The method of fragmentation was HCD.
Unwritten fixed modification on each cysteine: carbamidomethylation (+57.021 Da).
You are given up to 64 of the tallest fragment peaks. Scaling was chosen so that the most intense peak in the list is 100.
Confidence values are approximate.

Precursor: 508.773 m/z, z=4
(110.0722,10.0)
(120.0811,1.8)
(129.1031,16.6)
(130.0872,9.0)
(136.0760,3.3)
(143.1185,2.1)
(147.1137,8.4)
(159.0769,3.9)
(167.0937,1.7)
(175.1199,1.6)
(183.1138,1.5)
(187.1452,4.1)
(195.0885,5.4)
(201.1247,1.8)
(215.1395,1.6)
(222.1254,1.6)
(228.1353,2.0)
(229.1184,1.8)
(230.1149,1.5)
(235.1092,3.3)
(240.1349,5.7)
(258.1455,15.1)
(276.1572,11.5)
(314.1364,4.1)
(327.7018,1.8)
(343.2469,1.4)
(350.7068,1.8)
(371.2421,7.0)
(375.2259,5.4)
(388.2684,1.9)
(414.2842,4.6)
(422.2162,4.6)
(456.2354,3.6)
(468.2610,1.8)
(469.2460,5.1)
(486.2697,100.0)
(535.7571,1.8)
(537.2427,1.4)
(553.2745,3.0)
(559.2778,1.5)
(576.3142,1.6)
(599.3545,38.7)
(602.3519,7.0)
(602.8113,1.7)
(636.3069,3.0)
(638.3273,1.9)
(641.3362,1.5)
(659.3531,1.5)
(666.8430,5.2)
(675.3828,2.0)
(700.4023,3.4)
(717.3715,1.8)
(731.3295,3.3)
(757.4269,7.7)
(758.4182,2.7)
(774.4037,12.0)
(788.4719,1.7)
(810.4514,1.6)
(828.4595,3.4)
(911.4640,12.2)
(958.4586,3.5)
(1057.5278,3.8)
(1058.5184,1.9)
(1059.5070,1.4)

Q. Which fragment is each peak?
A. y1 147.1137 | y2 276.1572 | y3 375.2259 | y5 602.3519 | y7 774.4037 | y8 911.4640 | y8 2+ 456.2354 | y10 2+ 553.2745 | y11 2+ 602.8113 | y12 2+ 638.3273 | y13 2+ 666.8430 | b3 371.2421 | b4 486.2697 | b5 599.3545 | b6 700.4023 | b6 2+ 350.7068 | b7 757.4269 | b8 828.4595 | y1-H2O 129.1031 | y1-NH3 130.0872 | y2-H2O 258.1455 | b4-H2O 468.2610 | b4-NH3 469.2460 | b8-H2O 810.4514 | a3 343.2469 | int TG 159.0769 | int GH-CO 167.0937 | int TL-CO 187.1452 | int GH 195.0885 | int LD-CO 201.1247 | int TL 215.1395 | int NL 228.1353 | int LD 229.1184 | int TGA 230.1149 | immonium H 110.0722

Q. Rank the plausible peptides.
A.
  RTLDLTGAVGHHGDNLVEK (99%)